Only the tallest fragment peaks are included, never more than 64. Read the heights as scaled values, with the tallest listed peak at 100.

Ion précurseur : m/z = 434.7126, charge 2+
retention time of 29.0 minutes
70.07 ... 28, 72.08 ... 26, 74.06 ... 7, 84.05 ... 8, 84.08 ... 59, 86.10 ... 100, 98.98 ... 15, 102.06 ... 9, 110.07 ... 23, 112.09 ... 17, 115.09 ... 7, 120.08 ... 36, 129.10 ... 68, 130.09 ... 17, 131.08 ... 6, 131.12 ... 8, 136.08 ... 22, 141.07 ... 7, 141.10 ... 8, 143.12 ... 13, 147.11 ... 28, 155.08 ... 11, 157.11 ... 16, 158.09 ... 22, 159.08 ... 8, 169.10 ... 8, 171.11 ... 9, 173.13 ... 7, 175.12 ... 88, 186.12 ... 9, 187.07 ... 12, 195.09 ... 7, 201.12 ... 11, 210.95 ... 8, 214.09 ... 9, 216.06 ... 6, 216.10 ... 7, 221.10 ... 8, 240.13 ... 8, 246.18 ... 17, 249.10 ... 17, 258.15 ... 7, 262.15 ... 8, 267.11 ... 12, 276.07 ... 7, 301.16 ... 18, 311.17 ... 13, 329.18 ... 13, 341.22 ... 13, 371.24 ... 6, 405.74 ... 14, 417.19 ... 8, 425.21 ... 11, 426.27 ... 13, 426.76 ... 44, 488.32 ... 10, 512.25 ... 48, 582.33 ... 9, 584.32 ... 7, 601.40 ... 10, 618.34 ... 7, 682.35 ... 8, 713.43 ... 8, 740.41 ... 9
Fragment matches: L/I immonium = 86.10, R-NH3 immonium = 112.09, Y immonium = 136.08, y1-H2O = 157.11, y1-NH3 = 158.09, a2 = 159.08, y1 = 175.12, b2 = 187.07, a3 = 216.10, int(GLS-H2O) = 240.13, int(GLS) = 258.15, y2 = 262.15, y3 = 425.21, y4 = 512.25, y6 = 682.35
Candidate sequences:
1. AN[Deamidated]GLSYSR, 0.98
Mods: deamidation on N2; Theoretical neutral mass: 867.4086 Da; Mass error: +2.3 ppm; Intensity explained: 35%; Cleavages seen: 5 of 7; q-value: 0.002; Order taken from the database: A1-N2, G3-L4

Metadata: Digested with trypsin. For these measurements the instrument was Q Exactive HF-X and fragmentation was done by HCD.